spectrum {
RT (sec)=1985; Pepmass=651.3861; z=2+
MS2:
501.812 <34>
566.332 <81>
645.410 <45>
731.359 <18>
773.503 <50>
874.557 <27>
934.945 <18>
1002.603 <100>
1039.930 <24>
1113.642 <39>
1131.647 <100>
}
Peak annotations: 645.410 = y5; 773.503 = y6; 874.557 = y7; 1002.603 = y9; 501.812 = y9++; 1131.647 = y10; 566.332 = y10++; 1113.642 = y10-H2O
Leading candidate: GIEGATKFLLPR (highly likely, 90%)
Chemical formula: C60H100N16O16
Precursor mass error: +5.6 ppm
Intensity explained: 89%
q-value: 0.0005
Precursor neutral mass: 1300.758 Da
Order not shown by the fragments: G1-I2, G4-A5, F8-R12

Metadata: Taxon: Arabidopsis thaliana. Sample conditions: strain: Col-0; time: 2.5 weeks growth; medium: soil, 16 hour photoperiod. Enzyme used for proteolysis: trypsin. Instrument: Q Exactive.